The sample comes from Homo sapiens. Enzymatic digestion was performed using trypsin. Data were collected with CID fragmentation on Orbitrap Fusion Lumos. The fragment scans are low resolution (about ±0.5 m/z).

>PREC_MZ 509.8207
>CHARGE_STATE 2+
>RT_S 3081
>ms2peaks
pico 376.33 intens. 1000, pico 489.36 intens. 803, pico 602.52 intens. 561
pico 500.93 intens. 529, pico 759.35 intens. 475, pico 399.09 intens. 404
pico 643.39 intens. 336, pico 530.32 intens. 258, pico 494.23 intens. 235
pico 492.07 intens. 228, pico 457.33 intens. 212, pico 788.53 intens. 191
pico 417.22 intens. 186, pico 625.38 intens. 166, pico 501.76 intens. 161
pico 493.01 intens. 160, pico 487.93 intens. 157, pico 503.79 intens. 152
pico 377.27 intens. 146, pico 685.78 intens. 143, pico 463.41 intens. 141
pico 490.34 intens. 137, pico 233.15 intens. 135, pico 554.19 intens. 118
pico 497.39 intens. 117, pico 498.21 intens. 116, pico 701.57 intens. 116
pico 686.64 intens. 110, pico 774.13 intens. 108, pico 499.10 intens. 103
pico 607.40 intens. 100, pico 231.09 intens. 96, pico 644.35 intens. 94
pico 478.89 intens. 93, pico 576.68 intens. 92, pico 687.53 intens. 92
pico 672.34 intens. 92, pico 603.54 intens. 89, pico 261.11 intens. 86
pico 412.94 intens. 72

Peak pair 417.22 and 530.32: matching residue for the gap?
The gap equals 113.10 and corresponds to leucine or isoleucine (L/I), which has a residue mass of 113.08.

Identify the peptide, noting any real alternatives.
1. TESVLIK(+229.16), probability 0.99

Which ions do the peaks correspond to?
231.09: b2
376.33: y1
377.27: y1+i
417.22: b4
489.36: y2
490.34: y2+i
500.93: precursor-H2O^2
530.32: b5
602.52: y3
603.54: y3+i
625.38: b6-H2O
643.39: b6
644.35: b6+i
701.57: y4
788.53: y5

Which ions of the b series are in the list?
b2, b4, b5 and b6.

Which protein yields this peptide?
Symplekin (SYMPK, Q92797), residues 484 to 490.

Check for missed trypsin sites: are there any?
No, none.